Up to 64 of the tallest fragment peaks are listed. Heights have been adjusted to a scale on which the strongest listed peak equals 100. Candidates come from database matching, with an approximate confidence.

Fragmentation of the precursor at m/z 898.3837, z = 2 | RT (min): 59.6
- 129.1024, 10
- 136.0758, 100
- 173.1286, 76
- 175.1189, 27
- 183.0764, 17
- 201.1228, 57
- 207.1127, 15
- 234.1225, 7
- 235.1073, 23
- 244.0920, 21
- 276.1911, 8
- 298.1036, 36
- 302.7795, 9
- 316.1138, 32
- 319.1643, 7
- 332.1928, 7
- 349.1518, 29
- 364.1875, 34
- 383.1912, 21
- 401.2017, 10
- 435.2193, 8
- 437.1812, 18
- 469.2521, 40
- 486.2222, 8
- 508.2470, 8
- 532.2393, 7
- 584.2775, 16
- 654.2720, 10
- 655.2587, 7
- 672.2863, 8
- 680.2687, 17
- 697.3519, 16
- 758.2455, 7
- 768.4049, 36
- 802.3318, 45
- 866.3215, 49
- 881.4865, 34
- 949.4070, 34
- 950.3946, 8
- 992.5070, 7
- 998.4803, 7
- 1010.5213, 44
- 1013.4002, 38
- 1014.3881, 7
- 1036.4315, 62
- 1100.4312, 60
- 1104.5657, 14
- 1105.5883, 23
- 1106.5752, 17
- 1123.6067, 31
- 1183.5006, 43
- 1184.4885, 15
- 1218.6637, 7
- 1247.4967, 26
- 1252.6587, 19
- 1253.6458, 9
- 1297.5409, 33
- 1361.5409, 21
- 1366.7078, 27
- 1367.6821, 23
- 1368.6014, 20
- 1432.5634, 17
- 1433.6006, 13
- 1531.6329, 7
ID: SIYANFSFGEQDM[+15.9949]DR
Match probability: 0.99
PTMs: oxidation on M13
Molecular formula: C77H110N20O28S
Matched intensity: 51%
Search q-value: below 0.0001
Source protein: 2-oxoglutarate dehydrogenase, mitochondrial (Ogdh1, A8JNU6)
Location: 165-179
Organism: Drosophila melanogaster
Precursor neutral mass: 1794.753 Da
Stretches of unproven order: S1-I2, G9-E10, Q11-D12, M13-D14
Peak labels: y1 +R (175.1189) | y3 +M[+15.9949]D (437.1812) | y5 +QD (680.2687) | y7 +GE (866.3215) | y8 +F (1013.4002) | y9 +S (1100.4312) | y10 +F (1247.4967) | y11 +N (1361.5409) | y12 +A (1432.5634) | b2 +SI (201.1228) | b3 +Y (364.1875) | b4 +A (435.2193) | y7-CH4SO (802.3318) | y9-CH4SO (1036.4315) | y10-CH4SO (1183.5006) | y11-CH4SO (1297.5409) | b5-NH3 (532.2393) | a2 (173.1286) | int YAN (349.1518) | imm(Y) (136.0758)

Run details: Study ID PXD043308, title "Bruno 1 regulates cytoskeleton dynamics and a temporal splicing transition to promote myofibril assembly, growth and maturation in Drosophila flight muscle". The sample under study is from Drosophila melanogaster. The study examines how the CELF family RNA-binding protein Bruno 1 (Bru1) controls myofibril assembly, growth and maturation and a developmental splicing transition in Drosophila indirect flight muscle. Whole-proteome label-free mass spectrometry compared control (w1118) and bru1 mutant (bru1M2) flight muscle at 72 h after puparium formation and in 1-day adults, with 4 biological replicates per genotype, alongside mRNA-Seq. Sample details: material: flight muscle. Digestion enzyme: trypsin. Fragmentation: HCD; instrument: Q Exactive HF.